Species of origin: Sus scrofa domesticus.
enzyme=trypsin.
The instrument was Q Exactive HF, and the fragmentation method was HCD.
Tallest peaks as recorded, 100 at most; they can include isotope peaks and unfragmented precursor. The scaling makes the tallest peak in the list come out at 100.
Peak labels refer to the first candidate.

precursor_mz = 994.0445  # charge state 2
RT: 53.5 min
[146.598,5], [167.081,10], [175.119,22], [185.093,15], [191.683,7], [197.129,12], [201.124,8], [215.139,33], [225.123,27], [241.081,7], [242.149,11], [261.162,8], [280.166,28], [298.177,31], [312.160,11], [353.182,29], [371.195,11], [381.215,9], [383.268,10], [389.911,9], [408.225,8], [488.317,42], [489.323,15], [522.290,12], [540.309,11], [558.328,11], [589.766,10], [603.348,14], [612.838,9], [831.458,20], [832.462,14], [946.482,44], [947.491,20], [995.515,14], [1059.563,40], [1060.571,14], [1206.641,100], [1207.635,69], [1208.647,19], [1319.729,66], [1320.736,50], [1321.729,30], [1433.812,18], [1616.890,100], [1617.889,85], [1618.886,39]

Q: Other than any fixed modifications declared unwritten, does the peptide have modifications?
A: None to report.

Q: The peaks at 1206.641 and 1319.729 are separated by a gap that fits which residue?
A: Difference 113.088, in line with leucine or isoleucine (L/I) (residue mass 113.084).

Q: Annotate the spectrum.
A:
ion	m/z
internal PS-H2O	167.081
y_1	175.119
internal PS	185.093
internal SI	201.124
a_2	215.139
b_2-H2O	225.123
internal LQ	242.149
internal IF	261.162
internal PSI-H2O	280.166
internal PSI	298.177
b_3-H2O	353.182
b_3	371.195
y_4	488.317
y_4 M+1	489.323
internal PSIIF	558.328
y_5	603.348
y_7	831.458
y_7 M+1	832.462
y_8	946.482
y_8 M+1	947.491
y_9	1059.563
y_9 M+1	1060.571
y_10	1206.641
y_10 M+1	1207.635
y_10 M+2	1208.647
y_11	1319.729
y_11 M+1	1320.736
y_11 M+2	1321.729
y_14	1616.890
y_14 M+1	1617.889
y_14 M+2	1618.886

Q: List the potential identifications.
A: ELQPSIIFIDEVDSLLR [firm, 99%]

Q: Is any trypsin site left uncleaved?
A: Count: 0.

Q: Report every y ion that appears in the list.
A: y1, y4, y5, y7, y8, y9, y10, y11 and y14.

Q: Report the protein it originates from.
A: Spastin (SPAST, Q719N1), residues 432 to 448 (other genes whose proteins hold it: 4).